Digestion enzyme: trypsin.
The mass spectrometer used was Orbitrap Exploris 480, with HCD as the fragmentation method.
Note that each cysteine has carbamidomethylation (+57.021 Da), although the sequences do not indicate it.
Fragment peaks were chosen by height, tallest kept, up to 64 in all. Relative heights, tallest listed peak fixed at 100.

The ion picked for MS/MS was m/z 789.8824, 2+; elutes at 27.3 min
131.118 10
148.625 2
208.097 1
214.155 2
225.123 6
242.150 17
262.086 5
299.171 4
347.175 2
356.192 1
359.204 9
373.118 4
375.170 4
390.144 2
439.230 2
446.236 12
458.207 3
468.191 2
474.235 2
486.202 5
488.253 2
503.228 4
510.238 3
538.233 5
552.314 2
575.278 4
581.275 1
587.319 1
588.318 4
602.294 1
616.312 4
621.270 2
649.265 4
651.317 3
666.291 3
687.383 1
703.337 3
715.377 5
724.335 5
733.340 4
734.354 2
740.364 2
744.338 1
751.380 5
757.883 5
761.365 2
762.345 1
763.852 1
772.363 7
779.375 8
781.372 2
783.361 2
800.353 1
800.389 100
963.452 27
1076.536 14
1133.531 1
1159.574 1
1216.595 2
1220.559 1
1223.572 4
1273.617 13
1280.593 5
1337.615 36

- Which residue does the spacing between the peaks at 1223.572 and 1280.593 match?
  A gap of 57.021 fits glycine (G), residue mass 57.021.

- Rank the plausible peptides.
  LQGGM[Oxidation]LYPQESPSR
Assignment confidence: secure

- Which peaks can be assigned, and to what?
  214.155 a2 | 225.123 b2-NH3 | 242.150 b2 | 262.086 internal GGM[Oxidation] | 299.171 b3 | 356.192 b4 | 359.204 y3 | 375.170 internal GGM[Oxidation]L | 390.144 internal QGGM[Oxidation] | 439.230 b5-CH4SO | 446.236 y4 | 486.202 b5-NH3 | 503.228 b5 | 552.314 b6-CH4SO | 575.278 y5 | 588.318 a6 | 616.312 b6 | 703.337 y6 | 715.377 b7-CH4SO | 724.335 y13-H2O++ | 733.340 y13++ | 751.380 a7 | 757.883 p-CH4SO++ | 761.365 b7-H2O | 762.345 b7-NH3 | 779.375 b7 | 781.372 p-NH3++ | 783.361 y7-NH3 | 800.389 y7 | 963.452 y8 | 1076.536 y9 | 1133.531 b10 | 1159.574 y10-CH4SO | 1216.595 y11-CH4SO | 1220.559 b11 | 1223.572 y10 | 1273.617 y12-CH4SO | 1280.593 y11 | 1337.615 y12

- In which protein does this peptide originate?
  Beta-glucuronidase (GUSB, P08236), residues 23 to 36.

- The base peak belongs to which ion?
  The peak at m/z 800.389 is assigned to y7, which represents the last 7 residues (PQESPSR), charge 1+.

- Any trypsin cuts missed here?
  It has none.